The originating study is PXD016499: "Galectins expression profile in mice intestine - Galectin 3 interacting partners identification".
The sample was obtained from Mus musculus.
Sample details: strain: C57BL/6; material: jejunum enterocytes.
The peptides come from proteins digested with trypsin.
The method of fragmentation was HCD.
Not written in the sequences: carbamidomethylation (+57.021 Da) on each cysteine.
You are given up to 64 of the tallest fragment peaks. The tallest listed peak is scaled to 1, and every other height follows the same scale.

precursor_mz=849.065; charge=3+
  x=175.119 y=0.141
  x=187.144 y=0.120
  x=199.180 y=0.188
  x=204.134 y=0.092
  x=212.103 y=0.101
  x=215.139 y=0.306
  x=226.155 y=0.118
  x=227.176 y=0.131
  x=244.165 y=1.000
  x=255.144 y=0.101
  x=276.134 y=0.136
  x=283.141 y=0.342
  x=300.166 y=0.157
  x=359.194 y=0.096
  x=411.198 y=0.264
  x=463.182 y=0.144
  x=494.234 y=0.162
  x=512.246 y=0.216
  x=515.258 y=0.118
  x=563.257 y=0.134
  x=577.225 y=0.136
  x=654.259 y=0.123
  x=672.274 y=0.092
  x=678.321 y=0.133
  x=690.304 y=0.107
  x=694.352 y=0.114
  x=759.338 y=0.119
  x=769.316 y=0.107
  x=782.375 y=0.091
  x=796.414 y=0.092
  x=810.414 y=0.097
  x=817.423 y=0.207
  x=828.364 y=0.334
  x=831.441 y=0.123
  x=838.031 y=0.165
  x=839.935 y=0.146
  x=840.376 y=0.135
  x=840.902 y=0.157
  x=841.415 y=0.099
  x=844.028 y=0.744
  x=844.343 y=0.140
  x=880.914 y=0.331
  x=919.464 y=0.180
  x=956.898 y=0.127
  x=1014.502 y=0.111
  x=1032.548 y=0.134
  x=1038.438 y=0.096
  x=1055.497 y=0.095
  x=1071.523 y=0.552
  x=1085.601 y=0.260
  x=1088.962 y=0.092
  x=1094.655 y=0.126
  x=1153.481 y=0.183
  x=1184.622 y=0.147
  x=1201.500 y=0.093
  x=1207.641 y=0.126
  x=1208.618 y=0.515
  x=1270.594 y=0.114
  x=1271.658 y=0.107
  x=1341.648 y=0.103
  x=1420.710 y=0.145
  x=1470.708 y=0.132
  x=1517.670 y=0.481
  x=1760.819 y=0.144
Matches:
1. (+26)-AGQQTCIPSYDNIGGFSQHVDPK (0.85)
PTMs: an acetaldehyde adduct on the N-terminus
Backbone bonds with an ion: 11 of 22
Source protein: Lactase/phlorizin hydrolase (Lct, F8VPT3)
Neutral mass: 2544.173 Da
Residues the ladder does not order: A1-Q3, P8-N12, G15-F16, S17-V20, P22-K23
Interpreted peaks: 226.155 is y2-H2O, 244.165 is y2, 255.144 is a3, 283.141 is b3, 359.194 is y3, 411.198 is b4, 463.182 is PSYD internal, 494.234 is b5-H2O, 512.246 is b5, 577.225 is PSYDN internal, 654.259 is b6-H2O, 672.274 is b6, 810.414 is y7, 880.914 is y16 2+, 1014.502 is y9, 1071.523 is y10, 1184.622 is y11, 1760.819 is y16